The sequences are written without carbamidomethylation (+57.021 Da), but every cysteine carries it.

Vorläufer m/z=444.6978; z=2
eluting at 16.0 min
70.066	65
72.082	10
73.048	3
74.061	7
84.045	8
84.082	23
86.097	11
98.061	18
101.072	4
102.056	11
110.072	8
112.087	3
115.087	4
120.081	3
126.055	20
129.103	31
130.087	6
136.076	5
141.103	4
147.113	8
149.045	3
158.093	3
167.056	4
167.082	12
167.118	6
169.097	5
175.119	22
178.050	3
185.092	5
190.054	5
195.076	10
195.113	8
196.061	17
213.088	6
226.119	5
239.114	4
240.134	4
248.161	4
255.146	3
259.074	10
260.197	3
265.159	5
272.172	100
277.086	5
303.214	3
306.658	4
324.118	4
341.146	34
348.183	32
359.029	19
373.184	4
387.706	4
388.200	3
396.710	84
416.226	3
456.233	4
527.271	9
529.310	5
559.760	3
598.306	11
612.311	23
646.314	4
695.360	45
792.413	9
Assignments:
| m/z | ion |
|---|---|
| 272.172 | y2 |
| 70.066 | imm. P |
| 341.146 | int. PQD |
| 612.311 | y5 |
| 175.119 | y1 |
| 102.056 | a1 |
| 259.074 | b2-H2O |
| 84.045 | imm. E-H2O |
| 213.088 | b2-CH4SO |
| 277.086 | b2 |
| 306.658 | y5^2+ |
| 101.072 | imm. Q |
| 255.146 | y2-NH3 |
| 112.087 | imm. R-NH3 |
| 158.093 | y1-NH3 |
Hits:
1) EM(+15.99)PQDPR (80%)
2) something else (20%)

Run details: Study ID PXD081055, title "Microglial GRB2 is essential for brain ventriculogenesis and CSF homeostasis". The sample was obtained from Mus musculus. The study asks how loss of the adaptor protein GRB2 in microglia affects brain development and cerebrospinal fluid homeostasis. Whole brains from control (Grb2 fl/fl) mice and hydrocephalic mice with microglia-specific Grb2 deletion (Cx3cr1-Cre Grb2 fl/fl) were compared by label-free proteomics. Experimental condition: material: whole brain; genotype: wild type (Grb2 fl/fl control). The peptides come from proteins digested with trypsin. Fragmentation: HCD; instrument: Q Exactive Plus.